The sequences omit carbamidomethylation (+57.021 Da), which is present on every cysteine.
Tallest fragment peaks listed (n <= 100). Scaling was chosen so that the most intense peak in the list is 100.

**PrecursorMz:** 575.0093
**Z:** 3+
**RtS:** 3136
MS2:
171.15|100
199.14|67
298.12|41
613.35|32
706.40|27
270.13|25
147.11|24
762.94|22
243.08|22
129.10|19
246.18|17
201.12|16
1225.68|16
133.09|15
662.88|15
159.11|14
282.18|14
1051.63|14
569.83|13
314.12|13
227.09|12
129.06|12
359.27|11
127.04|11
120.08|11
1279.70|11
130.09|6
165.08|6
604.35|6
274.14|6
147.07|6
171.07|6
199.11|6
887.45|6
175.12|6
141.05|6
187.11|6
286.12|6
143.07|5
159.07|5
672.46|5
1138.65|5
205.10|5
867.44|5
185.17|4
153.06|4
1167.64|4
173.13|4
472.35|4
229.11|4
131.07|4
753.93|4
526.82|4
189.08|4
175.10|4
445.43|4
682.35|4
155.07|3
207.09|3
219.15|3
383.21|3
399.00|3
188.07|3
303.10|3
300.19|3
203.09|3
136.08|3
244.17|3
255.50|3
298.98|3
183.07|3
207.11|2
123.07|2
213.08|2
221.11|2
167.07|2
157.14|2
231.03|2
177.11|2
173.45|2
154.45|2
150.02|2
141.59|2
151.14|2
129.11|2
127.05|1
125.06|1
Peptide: VVLSVSSGGQHTVLLVK
P(correct): 0.99
Modifications: none; Monoisotopic mass: 1722.0040 Da; Precursor error: +1.2 ppm; Share of listed intensity explained: 58%; Bonds covered: 11 of 16; Protein: Regulator of chromosome condensation (RCC1, P18754); Taxon: Homo sapiens; Neutral mass: 1722.006 Da
Marked peaks: 147.11 y1, 246.18 y2, 359.27 y3, 472.35 y4, 672.46 y6, 1051.63 y10, 1138.65 y11, 569.83 y11^2, 1225.68 y12, 613.35 y12^2, 662.88 y13^2, 706.40 y14^2, 762.94 y15^2, 199.14 b2, 129.10 y1-18, 130.09 y1-17, 604.35 y12-18^2, 753.93 y15-18^2, 171.15 a2, 159.11 int. SV-28, 173.13 int. LS-28, 187.11 int. SV, 201.12 int. LS, 274.14 int. SVS, 282.18 int. VLS-18, 300.19 int. VLS

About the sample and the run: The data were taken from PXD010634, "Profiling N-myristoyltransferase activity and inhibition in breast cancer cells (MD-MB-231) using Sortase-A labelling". The sample under study is from Homo sapiens. Conditions of this sample: strain: MDA-MB-231; material: cell lysate; treatment: IMP-1088 (NMT inhibitor); dose: 100 nM; time: 24 h; medium: low-glucose DMEM with 10% FBS; extract: SrtA labelling with Biotin-ALPET-Haa, biotin peptide enrichment. Proteolysis: trypsin. MS2 spectra: HCD, acquired on Q Exactive.